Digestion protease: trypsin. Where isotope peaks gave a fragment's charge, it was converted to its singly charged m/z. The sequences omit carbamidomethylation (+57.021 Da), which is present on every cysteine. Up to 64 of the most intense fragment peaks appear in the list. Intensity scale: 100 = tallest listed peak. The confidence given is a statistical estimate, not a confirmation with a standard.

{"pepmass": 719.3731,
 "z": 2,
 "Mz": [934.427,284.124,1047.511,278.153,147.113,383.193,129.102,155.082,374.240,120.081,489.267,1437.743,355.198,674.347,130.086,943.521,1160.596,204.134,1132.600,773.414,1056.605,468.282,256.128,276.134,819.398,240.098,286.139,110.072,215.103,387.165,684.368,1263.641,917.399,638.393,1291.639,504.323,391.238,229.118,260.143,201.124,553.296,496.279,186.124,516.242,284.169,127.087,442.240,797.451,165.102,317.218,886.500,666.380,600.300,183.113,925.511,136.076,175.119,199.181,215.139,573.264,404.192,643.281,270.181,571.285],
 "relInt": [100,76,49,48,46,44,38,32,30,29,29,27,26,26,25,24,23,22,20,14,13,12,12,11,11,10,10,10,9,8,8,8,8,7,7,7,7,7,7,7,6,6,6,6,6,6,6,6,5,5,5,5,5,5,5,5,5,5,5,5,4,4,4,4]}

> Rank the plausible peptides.
RETEGFVDLIMK
Est. probability: 99%

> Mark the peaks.
imm. F	120.08
y1-H2O	129.10
y1-NH3	130.09
y1	147.11
y2-H2O	260.14
y2	278.15
y3	391.24
y4	504.32
b4	516.24
b5	573.26
b7	819.40
b8-NH3	917.40
b8	934.43
b9	1047.51
a10	1132.60
b10	1160.60
y11-H2O	1263.64
b11	1291.64
precursor	1437.74

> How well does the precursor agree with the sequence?
Using the theoretical m/z of 719.3740, one obtains an error of -1.2 ppm.

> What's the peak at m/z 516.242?
m/z 516.242 represents b4, namely the first 4 residues (RETE), charge 1+.

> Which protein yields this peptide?
Piwi-like protein Siwi (LOC118265711, A0A2H1VJ96, Spodoptera frugiperda), residues 536 to 547.